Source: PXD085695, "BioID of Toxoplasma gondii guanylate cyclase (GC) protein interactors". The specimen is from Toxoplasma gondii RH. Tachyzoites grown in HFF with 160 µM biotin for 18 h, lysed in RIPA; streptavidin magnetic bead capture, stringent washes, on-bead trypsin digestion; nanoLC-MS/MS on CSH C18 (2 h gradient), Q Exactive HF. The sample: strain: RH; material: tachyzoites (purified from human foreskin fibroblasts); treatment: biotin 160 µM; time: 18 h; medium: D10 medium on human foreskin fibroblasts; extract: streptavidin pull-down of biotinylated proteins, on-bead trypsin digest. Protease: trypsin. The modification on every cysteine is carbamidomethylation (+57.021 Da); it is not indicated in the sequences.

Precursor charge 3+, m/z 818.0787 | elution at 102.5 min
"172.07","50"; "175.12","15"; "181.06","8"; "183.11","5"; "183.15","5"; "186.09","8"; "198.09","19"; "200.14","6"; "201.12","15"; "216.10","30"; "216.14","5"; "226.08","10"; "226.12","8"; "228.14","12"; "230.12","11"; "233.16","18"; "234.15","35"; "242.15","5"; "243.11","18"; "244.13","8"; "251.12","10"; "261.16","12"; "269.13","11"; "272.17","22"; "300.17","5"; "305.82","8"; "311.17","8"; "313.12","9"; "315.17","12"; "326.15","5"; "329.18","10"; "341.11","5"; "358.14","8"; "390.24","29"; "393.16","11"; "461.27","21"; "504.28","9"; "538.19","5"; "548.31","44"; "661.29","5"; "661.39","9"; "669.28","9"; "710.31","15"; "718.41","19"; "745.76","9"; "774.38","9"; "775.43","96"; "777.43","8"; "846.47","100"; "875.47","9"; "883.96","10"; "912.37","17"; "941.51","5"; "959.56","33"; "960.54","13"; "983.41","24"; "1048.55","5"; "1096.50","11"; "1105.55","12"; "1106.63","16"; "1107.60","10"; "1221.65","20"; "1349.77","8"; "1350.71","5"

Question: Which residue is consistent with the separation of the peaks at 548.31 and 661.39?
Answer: Between the peaks lies a gap of 113.08, matching leucine or isoleucine (L/I), for which the residue mass is 113.08.

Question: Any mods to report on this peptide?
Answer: No.

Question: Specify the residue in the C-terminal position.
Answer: Lysine, symbol K.

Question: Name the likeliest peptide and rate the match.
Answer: GNADSQLMNTAKDFLAGGISAGVSK
P(correct): 0.99

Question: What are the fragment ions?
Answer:
172.07,b2
183.11,int IS-H2O
186.09,int NA
198.09,int SQ-H2O
200.14,int AK
201.12,int IS
216.10,int SQ
216.14,y2-H2O
226.08,b3-NH3
228.14,int GGI
233.16,int FL-CO
234.15,y2
242.15,int QL
243.11,b3
261.16,int FL
311.17,int SQL-H2O
315.17,int AKD
329.18,int SQL
341.11,b4-NH3
358.14,b4
390.24,y4
461.27,y5
504.28,int KDFL
548.31,y6
661.39,y7
669.28,b7-NH3
718.41,y8
775.43,y9
846.47,y10
883.96,y18²⁺
959.56,y11
1106.63,y12
1221.65,y13

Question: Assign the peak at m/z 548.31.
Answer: m/z 548.31 is due to y6, that is, the last 6 residues (SAGVSK), charge 1+.

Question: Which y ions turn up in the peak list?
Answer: y2, y4, y5, y6, y7, y8, y9, y10, y11, y12, y13 and y18.

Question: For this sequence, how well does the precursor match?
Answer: The computed m/z is 818.0761; the error is therefore +3.2 ppm.